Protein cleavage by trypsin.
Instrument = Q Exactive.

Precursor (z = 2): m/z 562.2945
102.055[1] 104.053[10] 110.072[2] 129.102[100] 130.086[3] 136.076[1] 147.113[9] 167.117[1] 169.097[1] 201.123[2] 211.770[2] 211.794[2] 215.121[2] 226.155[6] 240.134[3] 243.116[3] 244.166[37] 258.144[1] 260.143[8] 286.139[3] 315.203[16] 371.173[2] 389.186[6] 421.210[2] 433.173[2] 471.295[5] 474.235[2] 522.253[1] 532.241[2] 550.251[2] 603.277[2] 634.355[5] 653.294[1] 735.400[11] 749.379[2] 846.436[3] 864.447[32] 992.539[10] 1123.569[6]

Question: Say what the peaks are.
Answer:
y1-H2O: 129.102
y2: 244.166
y8: 864.447
y3: 315.203
y7: 735.400
y9: 992.539
imm(M): 104.053
y1: 147.113
b2: 260.143
y2-H2O: 226.155
b3: 389.186
y6: 634.355
y5: 471.295
b2-NH3: 243.116
y8-H2O: 846.436
internal KE-H2O: 240.134
y1-NH3: 130.086
internal TYGV: 421.210
b3-H2O: 371.173
internal AP: 169.097
imm(Y): 136.076
b5: 653.294
imm(E): 102.055
internal KETY: 522.253
internal KE: 258.144

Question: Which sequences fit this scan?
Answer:
1) MKETYGVAPK [confident]

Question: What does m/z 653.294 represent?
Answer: For m/z 653.294, the assignment is b5: the first 5 residues (MKETY), charge 1+.

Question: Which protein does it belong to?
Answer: Uncharacterized UDP-glucosyltransferase YdhE (ydhE, O05496), residues 160 to 169.

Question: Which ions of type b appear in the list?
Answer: b2, b3 and b5.